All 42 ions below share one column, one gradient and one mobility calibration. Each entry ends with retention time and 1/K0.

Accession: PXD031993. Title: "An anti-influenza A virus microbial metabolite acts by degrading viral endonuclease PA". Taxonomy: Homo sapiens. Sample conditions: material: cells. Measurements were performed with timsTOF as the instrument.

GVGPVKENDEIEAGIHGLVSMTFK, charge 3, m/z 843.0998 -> 1/K0 1.102, RT 74.7 min
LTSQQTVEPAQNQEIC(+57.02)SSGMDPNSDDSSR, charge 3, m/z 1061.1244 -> 1/K0 1.047, RT 32.4 min
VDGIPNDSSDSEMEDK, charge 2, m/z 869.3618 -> 1/K0 1.099, RT 25.0 min
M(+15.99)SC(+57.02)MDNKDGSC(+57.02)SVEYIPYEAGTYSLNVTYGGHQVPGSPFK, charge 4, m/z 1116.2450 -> 1/K0 1.132, RT 68.1 min
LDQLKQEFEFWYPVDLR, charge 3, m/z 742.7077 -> 1/K0 0.884, RT 81.5 min
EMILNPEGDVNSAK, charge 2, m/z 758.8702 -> 1/K0 1.028, RT 39.8 min
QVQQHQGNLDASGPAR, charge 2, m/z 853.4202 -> 1/K0 1.085, RT 8.5 min
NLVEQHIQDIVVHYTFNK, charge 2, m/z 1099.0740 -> 1/K0 1.281, RT 68.1 min
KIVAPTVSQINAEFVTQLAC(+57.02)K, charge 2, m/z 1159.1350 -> 1/K0 1.334, RT 70.8 min
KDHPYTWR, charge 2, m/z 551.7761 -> 1/K0 0.900, RT 10.4 min
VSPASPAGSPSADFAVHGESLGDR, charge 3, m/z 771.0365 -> 1/K0 0.953, RT 40.0 min
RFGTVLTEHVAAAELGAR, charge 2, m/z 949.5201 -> 1/K0 1.167, RT 43.5 min
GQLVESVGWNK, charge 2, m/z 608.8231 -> 1/K0 0.940, RT 38.5 min
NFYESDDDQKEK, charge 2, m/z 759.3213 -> 1/K0 1.029, RT 10.7 min
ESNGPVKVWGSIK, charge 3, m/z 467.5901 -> 1/K0 0.795, RT 35.1 min
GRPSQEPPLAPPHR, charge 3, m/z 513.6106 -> 1/K0 0.810, RT 14.6 min
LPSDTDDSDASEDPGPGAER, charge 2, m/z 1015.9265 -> 1/K0 1.127, RT 18.6 min
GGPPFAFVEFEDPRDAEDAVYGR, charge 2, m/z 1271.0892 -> 1/K0 1.310, RT 77.4 min
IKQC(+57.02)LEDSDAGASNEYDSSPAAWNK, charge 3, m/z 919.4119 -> 1/K0 0.977, RT 34.2 min
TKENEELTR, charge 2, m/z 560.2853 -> 1/K0 0.875, RT 7.4 min
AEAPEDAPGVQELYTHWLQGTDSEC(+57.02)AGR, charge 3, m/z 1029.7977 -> 1/K0 1.106, RT 72.3 min
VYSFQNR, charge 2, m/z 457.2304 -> 1/K0 0.815, RT 18.6 min
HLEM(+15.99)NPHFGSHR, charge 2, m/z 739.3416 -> 1/K0 1.027, RT 7.6 min
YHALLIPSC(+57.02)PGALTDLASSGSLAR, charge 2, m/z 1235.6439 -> 1/K0 1.343, RT 72.9 min
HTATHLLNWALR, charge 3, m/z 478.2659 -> 1/K0 0.823, RT 42.3 min
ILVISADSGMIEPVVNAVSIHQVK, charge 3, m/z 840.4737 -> 1/K0 1.117, RT 78.8 min
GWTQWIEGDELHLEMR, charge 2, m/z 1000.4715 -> 1/K0 1.237, RT 77.0 min
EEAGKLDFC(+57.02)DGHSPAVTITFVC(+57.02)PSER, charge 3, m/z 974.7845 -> 1/K0 1.036, RT 59.8 min
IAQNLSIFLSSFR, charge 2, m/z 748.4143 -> 1/K0 1.022, RT 82.5 min
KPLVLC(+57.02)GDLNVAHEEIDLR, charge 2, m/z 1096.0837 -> 1/K0 1.225, RT 54.8 min
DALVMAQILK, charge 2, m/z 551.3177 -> 1/K0 0.898, RT 66.8 min
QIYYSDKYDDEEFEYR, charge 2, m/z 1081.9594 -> 1/K0 1.197, RT 42.1 min
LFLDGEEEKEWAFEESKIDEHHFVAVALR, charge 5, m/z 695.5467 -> 1/K0 0.965, RT 71.0 min
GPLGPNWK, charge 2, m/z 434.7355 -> 1/K0 0.777, RT 31.0 min
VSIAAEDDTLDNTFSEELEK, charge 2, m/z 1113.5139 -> 1/K0 1.237, RT 65.2 min
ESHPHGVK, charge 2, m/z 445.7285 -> 1/K0 0.776, RT 1.5 min
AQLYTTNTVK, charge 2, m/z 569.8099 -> 1/K0 0.907, RT 19.1 min
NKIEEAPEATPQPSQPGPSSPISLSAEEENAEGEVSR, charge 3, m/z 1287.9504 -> 1/K0 1.135, RT 48.5 min
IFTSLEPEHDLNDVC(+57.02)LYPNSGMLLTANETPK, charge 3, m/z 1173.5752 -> 1/K0 1.128, RT 77.9 min
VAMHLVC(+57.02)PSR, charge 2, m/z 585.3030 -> 1/K0 0.900, RT 23.9 min
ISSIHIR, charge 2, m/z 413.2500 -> 1/K0 0.787, RT 15.9 min
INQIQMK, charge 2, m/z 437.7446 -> 1/K0 0.800, RT 16.4 min